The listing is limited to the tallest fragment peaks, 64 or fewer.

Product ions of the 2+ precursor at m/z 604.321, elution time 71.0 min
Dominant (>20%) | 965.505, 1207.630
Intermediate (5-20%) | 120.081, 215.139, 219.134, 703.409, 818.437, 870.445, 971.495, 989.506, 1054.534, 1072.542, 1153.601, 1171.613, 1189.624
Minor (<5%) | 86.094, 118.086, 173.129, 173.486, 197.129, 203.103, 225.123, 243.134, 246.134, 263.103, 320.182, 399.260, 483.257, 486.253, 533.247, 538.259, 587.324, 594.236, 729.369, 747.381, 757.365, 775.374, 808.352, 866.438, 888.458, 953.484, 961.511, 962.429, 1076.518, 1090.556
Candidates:
1) ELFDNRLTTV [almost certain]
Molecular formula: C53H86N14O18; Bonds covered: 7 of 9; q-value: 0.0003; Precursor neutral mass: 1206.627 Da
Fragment matches: 118.086: y1 | 120.081: imm. F | 203.103: int(TT) | 215.139: a2 | 219.134: y2 | 225.123: b2-18 | 243.134: b2 | 263.103: int(FD) | 320.182: y3 | 483.257: y8^2 | 486.253: b8-18^2 | 533.247: int(FDNR) | 703.409: y6 | 747.381: a6 | 757.365: b6-18 | 775.374: b6 | 818.437: y7 | 870.445: b7-18 | 888.458: b7 | 961.511: a8 | 965.505: y8 | 971.495: b8-18 | 989.506: b8 | 1072.542: b9-18 | 1090.556: b9 | 1207.630: p

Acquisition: The sample is from Homo sapiens. Recorded for this sample: run type: fraction series; strain: SK-N-MC expressing HLA-A*02:01; material: cells; health: Ewing sarcoma; treatment: untreated; extract: HLA class I peptides (bb7.2 immunoprecipitation); fraction: 3. Digestion: none; peptides measured without protease treatment. Instrument for these spectra: Orbitrap Fusion.